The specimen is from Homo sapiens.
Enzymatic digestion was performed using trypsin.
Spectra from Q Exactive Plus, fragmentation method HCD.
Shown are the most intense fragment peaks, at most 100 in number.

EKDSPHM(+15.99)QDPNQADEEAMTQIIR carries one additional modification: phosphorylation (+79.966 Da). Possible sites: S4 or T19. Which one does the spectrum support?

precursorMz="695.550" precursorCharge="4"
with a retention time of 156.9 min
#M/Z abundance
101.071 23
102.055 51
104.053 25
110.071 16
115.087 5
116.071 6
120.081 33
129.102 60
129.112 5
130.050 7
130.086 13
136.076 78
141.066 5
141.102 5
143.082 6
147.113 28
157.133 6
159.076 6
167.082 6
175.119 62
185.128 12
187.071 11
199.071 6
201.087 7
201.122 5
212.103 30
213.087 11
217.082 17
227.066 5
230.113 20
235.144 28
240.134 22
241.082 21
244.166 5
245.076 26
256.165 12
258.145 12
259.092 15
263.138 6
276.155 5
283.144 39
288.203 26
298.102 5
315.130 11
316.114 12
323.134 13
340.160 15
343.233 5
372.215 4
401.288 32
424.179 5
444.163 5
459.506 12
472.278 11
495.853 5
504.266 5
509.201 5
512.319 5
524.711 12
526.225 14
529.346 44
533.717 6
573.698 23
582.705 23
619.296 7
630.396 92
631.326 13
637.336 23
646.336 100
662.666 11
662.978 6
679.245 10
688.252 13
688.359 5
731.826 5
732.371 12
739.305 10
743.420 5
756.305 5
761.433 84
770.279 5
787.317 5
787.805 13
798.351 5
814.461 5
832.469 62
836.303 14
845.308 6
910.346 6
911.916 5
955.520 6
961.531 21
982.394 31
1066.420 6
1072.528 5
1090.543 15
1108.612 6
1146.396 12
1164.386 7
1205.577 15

S4 is the modified position, so the peptide reads EKDS(+79.97)PHM(+15.99)QDPNQADEEAMTQIIR. S4 accounts for y5 at 630.396, y6 at 761.433 and y7 at 832.469, which T19 cannot do.

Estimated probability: 99%
Annotated peaks:
imm Q: 101.071
a1: 102.055
imm M: 104.053
imm H: 110.071
int AD-CO: 159.076
y1: 175.119
int AD: 187.071
int EA: 201.087
int PN: 212.103
int DP: 213.087
int DE-CO: 217.082
int DE-H2O: 227.066
int TQ: 230.113
b2-H2O: 240.134
int EE-H2O: 241.082
int DE: 245.076
b2: 258.145
int EE: 259.092
y2: 288.203
int ADE-H2O: 298.102
int QAD: 315.130
int ADE: 316.114
int PNQ: 340.160
y6-H2O²⁺: 372.215
y3: 401.288
y4-NH3: 512.319
int PNQAD: 526.225
y4: 529.346
b9-H3PO4²⁺: 533.717
b9-H2O²⁺: 573.698
b9²⁺: 582.705
y5: 630.396
b11-H2O²⁺: 679.245
b11²⁺: 688.252
y6-H2O: 743.420
y6: 761.433
b13²⁺: 787.805
y7-H2O: 814.461
y7: 832.469
b14-H2O²⁺: 836.303
b14²⁺: 845.308
b9-H3PO4: 1066.420
y9: 1090.543
b9-H2O: 1146.396
y10: 1205.577